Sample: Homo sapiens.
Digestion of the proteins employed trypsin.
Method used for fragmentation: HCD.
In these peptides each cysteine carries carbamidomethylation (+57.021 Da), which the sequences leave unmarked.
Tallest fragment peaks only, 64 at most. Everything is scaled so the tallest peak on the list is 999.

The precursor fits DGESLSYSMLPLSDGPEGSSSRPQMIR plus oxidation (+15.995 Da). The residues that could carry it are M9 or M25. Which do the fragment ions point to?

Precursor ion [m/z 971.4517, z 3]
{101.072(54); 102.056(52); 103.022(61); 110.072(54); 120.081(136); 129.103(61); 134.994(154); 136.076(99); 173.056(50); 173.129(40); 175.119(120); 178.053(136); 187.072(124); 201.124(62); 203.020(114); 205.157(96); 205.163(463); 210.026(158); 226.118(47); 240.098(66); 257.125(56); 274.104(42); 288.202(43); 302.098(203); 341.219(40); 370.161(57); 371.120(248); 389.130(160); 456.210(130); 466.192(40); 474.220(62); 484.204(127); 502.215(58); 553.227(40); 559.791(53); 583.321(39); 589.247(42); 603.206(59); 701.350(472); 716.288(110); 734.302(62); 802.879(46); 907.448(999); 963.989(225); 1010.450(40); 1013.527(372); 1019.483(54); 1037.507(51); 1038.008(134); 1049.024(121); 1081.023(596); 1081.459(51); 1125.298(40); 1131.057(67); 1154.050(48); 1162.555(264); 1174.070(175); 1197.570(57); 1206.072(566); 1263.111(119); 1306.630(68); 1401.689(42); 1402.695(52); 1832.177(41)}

The modified site is M9, giving DGESLSYSM(ox)LPLSDGPEGSSSRPQMIR. Fits M9, not M25: y13 2+ at 701.350, y17 2+ at 907.448 and y18 2+ at 963.989.

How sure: 0.99
Ions assigned: 175.119 (y1), 288.202 (y2), 559.791 (y10 2+), 1401.689 (y13), 701.350 (y13 2+), 907.448 (y17 2+), 963.989 (y18 2+), 1037.507 (y19 2+), 1081.023 (y20 2+), 1162.555 (y21 2+), 1206.072 (y22 2+), 173.056 (b2), 302.098 (b3), 389.130 (b4), 502.215 (b5), 589.247 (b6), 1049.024 (y20-CH4SO 2+), 1154.050 (y21-NH3 2+), 1174.070 (y22-CH4SO 2+), 371.120 (b4-H2O), 484.204 (b5-H2O), 734.302 (b7-H2O), 1081.459 (b10-H2O), 274.104 (a3), 474.220 (a5), 173.129 (internal SL-CO), 187.072 (internal GE), 201.124 (internal SL), 226.118 (internal PQ), 101.072 (immonium Q), 102.056 (immonium E), 136.076 (immonium Y), 1402.695 (y13 isotope)